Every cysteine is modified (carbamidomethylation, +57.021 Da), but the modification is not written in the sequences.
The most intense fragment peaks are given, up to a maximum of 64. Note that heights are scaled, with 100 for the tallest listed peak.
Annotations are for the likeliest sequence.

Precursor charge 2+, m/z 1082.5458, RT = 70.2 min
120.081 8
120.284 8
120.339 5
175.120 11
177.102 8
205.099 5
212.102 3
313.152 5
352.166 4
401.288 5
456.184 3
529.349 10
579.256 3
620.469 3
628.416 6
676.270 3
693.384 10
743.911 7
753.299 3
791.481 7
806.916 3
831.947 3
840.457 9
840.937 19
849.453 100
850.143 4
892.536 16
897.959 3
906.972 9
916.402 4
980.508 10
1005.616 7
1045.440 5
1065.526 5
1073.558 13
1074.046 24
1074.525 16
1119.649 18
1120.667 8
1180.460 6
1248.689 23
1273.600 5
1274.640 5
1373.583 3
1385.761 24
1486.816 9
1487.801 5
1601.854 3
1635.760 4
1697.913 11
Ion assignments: 175.120 = y1 +R, 401.288 = y3 +LL, 529.349 = y4 +Q, 628.416 = y5 +V, 791.481 = y6 +Y, 892.536 = y7 +T, 1005.616 = y8 +L, 1119.649 = y9 +N, 1248.689 = y10 +E, 1385.761 = y11 +H, 693.384 = y11^2+, 1486.816 = y12 +T, 743.911 = y12^2+, 1697.913 = y14 +PN, 849.453 = y14^2+, 906.972 = y15^2+ +D, 980.508 = y16^2+ +F, 205.099 = b2 +GF, 352.166 = b3 +F, 916.402 = b8, 1045.440 = b9 +E, 1635.760 = b14, 840.457 = y14-18^2+, 840.937 = y14-17^2+, 897.959 = y15-18^2+, 177.102 = a2, 1073.558 = precursor-18^2+, 1074.046 = precursor-17^2+, 212.102 = int. PN, 313.152 = int. PNT, 579.256 = int. PNTHE, 120.081 = immonium F
Top candidate: GFFDPNTHENLTYVQLLR
ID confidence: 99%
Could also be: -
Modified residues: none
Theoretical neutral mass: 2163.0749 Da
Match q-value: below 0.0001
Species: Homo sapiens
Measured neutral mass: 2163.077 Da

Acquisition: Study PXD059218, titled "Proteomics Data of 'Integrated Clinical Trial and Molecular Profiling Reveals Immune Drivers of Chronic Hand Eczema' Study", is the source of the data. The sample was taken from Homo sapiens. Experimental condition: material: skin. enzyme=trypsin. Peptides were fragmented with HCD and the spectra were recorded on Orbitrap Exploris 480.